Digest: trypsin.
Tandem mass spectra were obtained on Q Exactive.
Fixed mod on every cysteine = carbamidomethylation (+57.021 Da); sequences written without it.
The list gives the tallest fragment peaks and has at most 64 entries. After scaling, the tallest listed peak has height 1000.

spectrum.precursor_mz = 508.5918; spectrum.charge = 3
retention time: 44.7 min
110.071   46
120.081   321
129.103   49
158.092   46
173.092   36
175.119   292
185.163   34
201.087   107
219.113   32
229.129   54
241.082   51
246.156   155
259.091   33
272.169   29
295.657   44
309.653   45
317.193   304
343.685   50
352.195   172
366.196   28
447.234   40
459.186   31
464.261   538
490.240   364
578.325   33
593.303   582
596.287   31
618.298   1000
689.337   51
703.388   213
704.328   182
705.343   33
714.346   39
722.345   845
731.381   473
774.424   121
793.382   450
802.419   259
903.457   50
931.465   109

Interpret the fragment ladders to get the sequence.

The precursor has m/z 508.5918 and charge 3+, which gives a neutral mass of 1522.754 Da.

Reading from the C-terminal end, the y series starts at water plus a proton (19.018):
y1 175.119: +156.101 = R
y2 246.156: +71.037 = A
y3 317.193: +71.037 = A
y4 464.261: +147.068 = F
y5 593.303: +129.042 = E
y6 722.345: +129.042 = E
y7 793.382: +71.037 = A
MH+ - last y ion: 730.38 = a stretch that the mass alone does not identify

Stepping through the b ions from the N-terminus, beginning from a proton (1.007):
b? 490.240: +489.233 = a stretch that the mass alone does not identify
b? 618.298: +128.058 = Q
b? 731.381: +113.083 = L/I
b? 802.419: +71.038 = A
b? 931.465: +129.046 = E

Together the steps give [gap 489.233]QLAEEFAAR, with each open stretch written as its mass. I and L are not distinguished.

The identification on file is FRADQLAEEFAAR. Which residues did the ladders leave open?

FRAD weighs 489.234, for the gap of 489.233.
Calculated mass 1522.753 Da; observed 1522.754 Da.

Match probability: 0.99
Interpreted peaks:
  175.12 y1+
  246.16 y2+
  317.19 y3+
  464.26 y4+
  593.30 y5+
  722.35 y6+
  793.38 y7+
  490.24 b4+
  618.30 b5+
  309.65 b5++
  731.38 b6+
  366.20 b6++
  802.42 b7+
  931.47 b8+
  158.09 y1-NH3+
  229.13 y2-NH3+
  447.23 y4-NH3+
  704.33 y6-H2O+
  703.39 a6+
  774.42 a7+
  173.09 internal AE-CO
  201.09 internal AE
  219.11 internal FA
  241.08 internal EE-H2O
  259.09 internal EE
  120.08 imm. F